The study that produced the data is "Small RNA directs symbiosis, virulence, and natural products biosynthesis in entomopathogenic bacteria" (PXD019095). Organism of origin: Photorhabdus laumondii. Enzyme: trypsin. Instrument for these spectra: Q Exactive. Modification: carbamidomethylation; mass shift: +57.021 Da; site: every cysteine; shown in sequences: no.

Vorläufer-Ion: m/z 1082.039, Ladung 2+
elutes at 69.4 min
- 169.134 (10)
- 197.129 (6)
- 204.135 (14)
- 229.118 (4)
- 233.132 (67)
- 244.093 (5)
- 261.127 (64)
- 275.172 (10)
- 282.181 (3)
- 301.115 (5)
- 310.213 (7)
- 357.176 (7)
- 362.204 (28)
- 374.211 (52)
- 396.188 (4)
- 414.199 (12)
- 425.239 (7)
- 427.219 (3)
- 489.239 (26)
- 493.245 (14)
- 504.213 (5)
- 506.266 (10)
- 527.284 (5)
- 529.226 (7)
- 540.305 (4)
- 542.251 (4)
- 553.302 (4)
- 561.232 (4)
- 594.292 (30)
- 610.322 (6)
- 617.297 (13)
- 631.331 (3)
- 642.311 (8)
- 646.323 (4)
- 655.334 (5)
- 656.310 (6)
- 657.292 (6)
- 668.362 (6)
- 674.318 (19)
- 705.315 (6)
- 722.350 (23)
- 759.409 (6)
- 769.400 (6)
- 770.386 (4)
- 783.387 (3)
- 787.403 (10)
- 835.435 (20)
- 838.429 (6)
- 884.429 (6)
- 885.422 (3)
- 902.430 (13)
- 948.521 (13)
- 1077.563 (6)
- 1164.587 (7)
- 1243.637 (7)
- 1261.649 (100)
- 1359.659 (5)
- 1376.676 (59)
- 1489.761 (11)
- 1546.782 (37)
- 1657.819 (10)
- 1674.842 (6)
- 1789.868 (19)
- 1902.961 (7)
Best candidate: M(ox)ILDQGIDPSELLQTMSAGK
Chance of being right: 99%
Modifications: oxidation on M1
Elemental formula: C91H155N23O33S2
Calculated monoisotopic mass: 2162.0599 Da
Intensity explained: 89%
Cleavages seen: 17 of 19
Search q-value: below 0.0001
Species: Photorhabdus laumondii
Order not fixed by the main ion series: M1-I2, G19-K20
Peak labels: 1261.649 is y12 | 233.132 is a2 | 261.127 is b2 | 1376.676 is y13 | 374.211 is b3 | 1546.782 is y15 | 594.292 is y6 | 362.204 is y4 | 489.239 is b4 | 722.350 is y7 | 835.435 is y8 | 674.318 is b6 | 1789.868 is y17 | 493.245 is y5 | 204.135 is y2 | 617.297 is b5 | 902.430 is b8 | 948.521 is y9 | 414.199 is int(LDQG) | 1489.761 is y14 | 1657.819 is y16-NH3 | 275.172 is y3 | 787.403 is b7 | 1902.961 is y18 | 357.176 is int(LDQ) | 425.239 is b4-CH4SO | 1164.587 is y11 | 310.213 is b3-CH4SO | 1243.637 is y12-H2O | 610.322 is b6-CH4SO | 657.292 is b6-NH3 | 1674.842 is y16 | 656.310 is b6-H2O | 759.409 is a7 | 668.362 is int(PSELLQ) | 197.129 is b2-CH4SO | 838.429 is b8-CH4SO | 1077.563 is y10 | 244.093 is int(DQ) | 301.115 is int(DQG) | 1359.659 is y13-NH3 | 540.305 is int(PSELL) | 553.302 is b5-CH4SO | 229.118 is int(LD) | 646.323 is a6 | 427.219 is int(PSEL) | 631.331 is y12++